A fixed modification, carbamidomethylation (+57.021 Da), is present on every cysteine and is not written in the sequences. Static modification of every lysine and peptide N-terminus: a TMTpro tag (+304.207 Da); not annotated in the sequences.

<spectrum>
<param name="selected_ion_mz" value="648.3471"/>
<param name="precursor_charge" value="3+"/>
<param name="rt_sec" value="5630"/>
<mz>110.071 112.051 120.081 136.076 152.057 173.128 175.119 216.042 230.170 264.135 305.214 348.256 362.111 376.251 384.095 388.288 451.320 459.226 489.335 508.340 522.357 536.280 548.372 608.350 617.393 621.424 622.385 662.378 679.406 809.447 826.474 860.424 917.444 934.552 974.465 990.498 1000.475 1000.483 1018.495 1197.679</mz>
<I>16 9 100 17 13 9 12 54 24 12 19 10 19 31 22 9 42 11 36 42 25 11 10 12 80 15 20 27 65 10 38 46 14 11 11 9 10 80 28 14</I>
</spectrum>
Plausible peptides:
#1 ALQY(ph)GTVFGNGK - almost certain, 99%
Intensity explained: 74% | Bond coverage: 11 of 11 | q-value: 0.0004 | Protein: Phospholipid-transporting ATPase (Atp8a1, A6JDA0) | Protein positions: 886-897 | Protein's organism: Rattus norvegicus
Assignments:
y(1)+ 451.320
y(2)+ 508.340
y(3)+ 622.385
y(4)+ 679.406
y(5)+ 826.474
b(1)+ 376.251
b(2)+ 489.335
b(3)+ 617.393
b(4)+ 860.424
b(5)+ 917.444
b(6)+ 1018.495
y(4)-NH3+ 662.378
y(5)-NH3+ 809.447
b(6)-H2O+ 1000.483
a(1)+ 348.256
a(6)+ 990.498
imm(F) 120.081
imm(Y) 136.076
imm(Y(ph)) 216.042
whole tag 305.214

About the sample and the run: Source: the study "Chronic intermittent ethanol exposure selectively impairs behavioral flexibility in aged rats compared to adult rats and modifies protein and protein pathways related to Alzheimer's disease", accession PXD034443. This one is from Rattus norvegicus. The sample: material: hippocampus; time: young adult (8 weeks old at start); extract: phosphopeptide enrichment; tmt mix: ethanol gavage and water gavage rats; fraction: 10. Protein cleavage by trypsin. MS/MS acquired on Q Exactive HF.